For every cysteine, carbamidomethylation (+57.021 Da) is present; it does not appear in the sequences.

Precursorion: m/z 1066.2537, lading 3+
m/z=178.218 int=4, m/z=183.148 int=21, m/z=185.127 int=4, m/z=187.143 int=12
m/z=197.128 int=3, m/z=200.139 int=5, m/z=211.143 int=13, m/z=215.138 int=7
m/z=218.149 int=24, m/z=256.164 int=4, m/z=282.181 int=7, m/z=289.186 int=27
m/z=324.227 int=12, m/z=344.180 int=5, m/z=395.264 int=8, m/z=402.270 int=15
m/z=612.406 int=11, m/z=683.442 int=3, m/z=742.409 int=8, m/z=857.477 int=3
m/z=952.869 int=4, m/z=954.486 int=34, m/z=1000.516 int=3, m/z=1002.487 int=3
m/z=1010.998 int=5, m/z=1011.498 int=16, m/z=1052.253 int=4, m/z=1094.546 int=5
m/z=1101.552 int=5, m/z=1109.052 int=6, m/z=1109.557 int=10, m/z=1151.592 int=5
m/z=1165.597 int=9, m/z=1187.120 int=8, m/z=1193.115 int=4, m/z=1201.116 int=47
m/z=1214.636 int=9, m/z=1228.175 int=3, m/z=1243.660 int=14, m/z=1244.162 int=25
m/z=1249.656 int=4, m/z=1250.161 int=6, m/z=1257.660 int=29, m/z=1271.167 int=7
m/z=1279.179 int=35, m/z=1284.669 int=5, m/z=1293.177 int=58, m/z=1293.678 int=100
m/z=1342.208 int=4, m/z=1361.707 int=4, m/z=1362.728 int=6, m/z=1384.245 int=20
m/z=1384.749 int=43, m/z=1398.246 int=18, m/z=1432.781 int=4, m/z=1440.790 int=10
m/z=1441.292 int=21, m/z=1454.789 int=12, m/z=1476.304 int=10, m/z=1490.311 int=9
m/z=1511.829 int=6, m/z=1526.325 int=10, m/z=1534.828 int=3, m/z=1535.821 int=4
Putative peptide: TLEIERPDFIFCTNQRPVLAIAPILAAK - 0.99
PTMs: only the fixed ones; Formula: C146H238N38O40S; Monoisotopic mass: 3195.7478 Da; Error: -2.7 ppm; Share of listed intensity explained: 66%; From protein: UDP-glycosyltransferase (Fjoh_0303, A5FN72); Position in protein: 145-172; Protein's organism: Flavobacterium johnsoniae; Precursor neutral mass: 3195.739 Da
Peak assignments:
  218.149 y2
  289.186 y3
  402.270 y4
  612.406 y6
  683.442 y7
  1228.175 y22++
  215.138 b2
  344.180 b3
  742.409 b6
  954.486 b8
  1101.552 b9
  1214.636 b10
  1361.707 b11
  1010.998 b16++
  1109.052 b18++
  1165.597 b19++
  1201.116 b20++
  1257.660 b21++
  1293.177 b22++
  1398.246 b24++
  1454.789 b25++
  1490.311 b26++
  200.139 y2-H2O
  197.128 b2-H2O
  1002.487 b16-NH3++
  1284.669 b22-NH3++
  187.143 a2
  183.148 internal PI-CO
  185.127 internal LA
  211.143 internal PI
  256.164 internal AIA
  282.181 internal IAP
  324.227 internal PIL
  395.264 internal IAPI
  1109.557 b18++ isotope
  1293.678 b22++ isotope

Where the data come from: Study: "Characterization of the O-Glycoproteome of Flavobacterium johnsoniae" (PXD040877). In terms of species, the sample is from Flavobacterium johnsoniae UW101. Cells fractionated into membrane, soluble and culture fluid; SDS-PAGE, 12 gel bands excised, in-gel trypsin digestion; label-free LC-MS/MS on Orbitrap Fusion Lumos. Recorded for this sample: strain: UW101; extract: SDS-PAGE gel bands, trypsin digest. The proteins underwent trypsin digestion. For these measurements the instrument was Orbitrap Fusion Lumos.